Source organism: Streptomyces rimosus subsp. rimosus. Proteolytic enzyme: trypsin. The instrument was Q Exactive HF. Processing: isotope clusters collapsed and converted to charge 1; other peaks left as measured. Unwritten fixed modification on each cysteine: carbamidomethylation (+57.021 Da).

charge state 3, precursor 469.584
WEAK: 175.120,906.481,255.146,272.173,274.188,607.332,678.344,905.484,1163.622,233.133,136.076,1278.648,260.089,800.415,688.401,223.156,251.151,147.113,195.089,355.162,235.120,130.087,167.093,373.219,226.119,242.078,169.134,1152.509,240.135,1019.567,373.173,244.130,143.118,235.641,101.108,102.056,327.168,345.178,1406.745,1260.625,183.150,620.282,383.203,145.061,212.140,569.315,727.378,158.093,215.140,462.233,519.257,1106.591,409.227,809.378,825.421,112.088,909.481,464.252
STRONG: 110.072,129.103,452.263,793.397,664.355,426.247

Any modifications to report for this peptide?
Yes, record deamidation on N2.

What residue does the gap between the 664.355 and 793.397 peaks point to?
The spacing of 129.042 matches glutamate (E), whose residue mass is 129.043.

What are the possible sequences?
KN(deam)GSLLEGHPTPR, probability 99%

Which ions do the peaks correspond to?
101.108 a1+, 102.056 immonium E, 110.072 immonium H, 112.088 immonium R-NH3, 145.061 GS internal, 158.093 y1-NH3+, 167.093 GH-CO internal, 175.120 y1+, 195.089 GH internal, 226.119 b2-H2O+, 235.120 HP internal, 235.641 y4++, 242.078 N(deam)GS-H2O internal, 244.130 b2+, 255.146 y2-NH3+, 260.089 N(deam)GS internal, 272.173 y2+, 373.173 N(deam)GSL internal, 373.219 y3+, 452.263 y4-H2O+, 607.332 y5+, 664.355 y6+, 793.397 y7+, 800.415 b8+, 906.481 y8+, 1019.567 y9+, 1106.591 y10+, 1163.622 y11+, 1278.648 y12+, 1406.745 precursor+

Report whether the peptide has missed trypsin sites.
It contains 1, located after K1.

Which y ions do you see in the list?
y1, y2, y3, y4, y5, y6, y7, y8, y9, y10, y11 and y12.

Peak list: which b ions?
b2 and b8.